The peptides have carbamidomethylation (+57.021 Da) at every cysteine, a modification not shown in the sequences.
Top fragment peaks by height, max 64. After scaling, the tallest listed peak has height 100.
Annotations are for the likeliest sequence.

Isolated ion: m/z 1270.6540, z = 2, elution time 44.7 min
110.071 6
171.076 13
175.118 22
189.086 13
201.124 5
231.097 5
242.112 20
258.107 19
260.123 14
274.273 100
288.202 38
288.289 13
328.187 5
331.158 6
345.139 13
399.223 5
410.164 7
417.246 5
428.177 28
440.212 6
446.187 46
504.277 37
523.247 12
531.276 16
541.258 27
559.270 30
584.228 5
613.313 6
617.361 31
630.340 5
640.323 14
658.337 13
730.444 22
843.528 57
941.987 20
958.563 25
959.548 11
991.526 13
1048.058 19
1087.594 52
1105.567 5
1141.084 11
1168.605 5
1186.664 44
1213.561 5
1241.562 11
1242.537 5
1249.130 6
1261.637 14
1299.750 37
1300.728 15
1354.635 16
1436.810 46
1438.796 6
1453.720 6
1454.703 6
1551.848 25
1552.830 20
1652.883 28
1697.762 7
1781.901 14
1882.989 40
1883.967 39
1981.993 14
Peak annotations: 175.118 y1; 288.202 y2; 417.246 y3; 504.277 y4; 617.361 y5; 730.444 y6; 843.528 y7; 958.563 y8; 1087.594 y9; 1186.664 y10; 1299.750 y11; 1436.810 y12; 1551.848 y13; 1652.883 y14; 1781.901 y15; 1882.989 y16; 941.987 y16++; 991.526 y17++; 1048.058 y18++; 1105.567 y19++; 1141.084 y20++; 189.086 b2; 260.123 b3; 331.158 b4; 446.187 b5; 559.270 b6; 658.337 b7; 1241.562 b12; 1354.635 b13; 1453.720 b14; 1697.762 b16; 171.076 b2-H2O; 242.112 b3-H2O; 428.177 b5-H2O; 541.258 b6-H2O; 640.323 b7-H2O; 531.276 a6; 630.340 a7; 1213.561 a12; 1261.637 precursor-H2O++; 201.124 int(VT); 231.097 int(TE); 258.107 int(AAD); 328.187 int(DLV); 345.139 int(SAAD); 399.223 int(ADLV); 110.071 H immonium
Leading candidate: TSAADLVTETDHLVEDLIISELR (0.99)
Mods: none
Calculated mass: 2539.3017 Da
Precursor mass error: -3.3 ppm
Cleavages seen: 21 of 22
Source protein: Inositol monophosphatase 2 (IMPA2, O14732)
Position in protein: 48-70
Organism: Homo sapiens
Observed mass: 2539.293 Da

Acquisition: The sample was obtained from Homo sapiens. Sample conditions: run type: fraction series; strain: MHCC97H; material: cells; health: hepatocellular carcinoma; method: Q Exactive, data-dependent LC-MS/MS. Fragmentation mode: HCD.